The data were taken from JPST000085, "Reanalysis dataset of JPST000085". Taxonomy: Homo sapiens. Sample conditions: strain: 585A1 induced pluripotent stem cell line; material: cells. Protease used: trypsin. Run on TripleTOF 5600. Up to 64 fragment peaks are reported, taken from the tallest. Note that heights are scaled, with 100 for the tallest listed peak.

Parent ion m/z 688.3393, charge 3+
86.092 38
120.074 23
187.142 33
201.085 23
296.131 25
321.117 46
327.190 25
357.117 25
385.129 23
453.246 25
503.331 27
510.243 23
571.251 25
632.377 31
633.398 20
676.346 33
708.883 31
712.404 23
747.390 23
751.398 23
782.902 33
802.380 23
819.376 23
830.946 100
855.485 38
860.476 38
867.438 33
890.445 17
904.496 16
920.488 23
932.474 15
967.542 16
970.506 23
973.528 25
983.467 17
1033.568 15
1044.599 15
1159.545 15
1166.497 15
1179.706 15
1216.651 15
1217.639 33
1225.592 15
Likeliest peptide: EASDPFSLNELLDELSRK
P(correct): 90%
Competing matches: none
Elemental formula: C89H143N23O33
Calculated monoisotopic mass: 2062.0219 Da
Precursor mass error: -12.5 ppm
Matched intensity: 28%
Observed mass: 2061.996 Da
Interpreted peaks:
830.946	y14^2
860.476	y7
632.377	y5
708.883	y12^2
503.331	y4
385.129	b4-H2O
747.390	y6
201.085	b2
1216.651	y10